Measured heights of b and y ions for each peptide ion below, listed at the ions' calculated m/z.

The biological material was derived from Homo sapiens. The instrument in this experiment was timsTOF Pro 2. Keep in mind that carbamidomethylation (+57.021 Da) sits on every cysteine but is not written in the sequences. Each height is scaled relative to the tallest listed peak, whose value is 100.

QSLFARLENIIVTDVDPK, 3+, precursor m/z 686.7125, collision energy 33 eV
"244.1656","49" [y2]
"359.1925","42" [y3]
"443.7477","75" [y8²⁺]
"530.2827","58" [b9²⁺]
"557.3112","25" [y10²⁺]
"586.8248","57" [b10²⁺]
"674.3356","44" [y6]
"743.4248","48" [b13²⁺]
"756.4250","39" [y13²⁺]
"773.4039","100" [y7]
"865.4778","67" [y15²⁺]
"886.4880","50" [y8]
"907.9860","59" [b16²⁺]
"922.0198","55" [y16²⁺]
"1059.5582","20" [b9]
"1242.6576","33" [y11]
"1285.7263","20" [b11]
"1384.7947","23" [b12]

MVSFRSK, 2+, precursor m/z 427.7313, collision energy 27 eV
"318.1482","17" [b3]
"390.2459","25" [y3]
"537.3143","21" [y4]
"624.3464","45" [y5]
"708.3497","6" [b6]
"723.4148","100" [y6]

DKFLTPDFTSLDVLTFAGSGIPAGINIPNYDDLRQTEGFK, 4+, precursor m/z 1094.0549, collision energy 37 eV
"391.1976","20" [b3]
"489.7720","33" [y8²⁺]
"605.3293","23" [b5]
"690.8377","27" [b12²⁺]
"740.3719","34" [b13²⁺]
"791.8784","35" [y13²⁺]
"796.9139","40" [b14²⁺]
"847.4378","20" [b15²⁺]
"956.4905","38" [b17²⁺]
"961.9839","22" [y16²⁺]
"985.0013","27" [b18²⁺]
"990.4947","32" [y17²⁺]
"1028.5173","25" [b19²⁺]
"1057.0281","27" [b20²⁺]
"1074.5397","100" [y19²⁺]
"1093.5636","18" [y9]
"1113.5701","38" [b21²⁺]
"1131.0817","28" [y20²⁺]
"1159.5924","25" [y21²⁺]
"1203.1084","20" [y22²⁺]
"1231.6191","34" [y23²⁺]
"1265.6412","13" [b11]
"1267.1377","34" [y24²⁺]
"1340.6719","26" [y25²⁺]
"1391.1958","7" [y26²⁺]
"1479.7366","13" [b13]
"1582.7496","27" [y13]
"1592.8207","16" [b14]

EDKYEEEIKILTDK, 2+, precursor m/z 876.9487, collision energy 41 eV
"262.1397","33" [y2]
"476.2715","61" [y4]
"536.2351","67" [b4]
"589.3555","98" [y5]
"665.2777","63" [b5]
"717.4505","60" [y6]
"794.3203","44" [b6]
"830.5346","100" [y7]
"923.3629","88" [b7]
"959.5771","37" [y8]
"1036.4469","56" [b8]
"1088.6198","49" [y9]
"1164.5419","33" [b9]
"1217.6624","39" [y10]
"1277.6260","84" [b10]
"1390.7101","43" [b11]
"1606.7847","31" [b13]

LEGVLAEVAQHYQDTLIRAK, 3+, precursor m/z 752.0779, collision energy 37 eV
"243.1339","10" [b2]
"300.1554","40" [b3]
"399.2238","13" [b4]
"408.7505","20" [y7²⁺]
"487.3351","23" [y4]
"512.3079","17" [b5]
"583.3450","23" [b6]
"600.4191","11" [y5]
"622.8409","17" [y10²⁺]
"686.8702","18" [y11²⁺]
"701.4669","15" [y6]
"722.3888","33" [y12²⁺]
"771.9230","38" [y13²⁺]
"811.4560","12" [b8]
"816.4938","16" [y7]
"836.4443","32" [y14²⁺]
"871.9628","100" [y15²⁺]
"882.4931","9" [b9]
"928.5049","27" [y16²⁺]
"944.5524","12" [y8]
"978.0391","17" [y17²⁺]
"1006.5498","64" [y18²⁺]
"1010.5517","6" [b10]
"1054.5604","9" [b19²⁺]
"1071.0712","29" [y19²⁺]
"1107.6157","14" [y9]
"1147.6106","9" [b11]
"1244.6746","10" [y10]
"1372.7332","6" [y11]
"1443.7703","7" [y12]

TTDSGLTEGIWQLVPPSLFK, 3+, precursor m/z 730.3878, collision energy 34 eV
"575.2672","27" [b6]
"688.4028","100" [y6]
"787.4713","46" [y7]
"862.3788","41" [b9]
"900.5553","41" [y8]
"975.4630","43" [b10]
"1028.6139","33" [y9]
"1289.6008","5" [b12]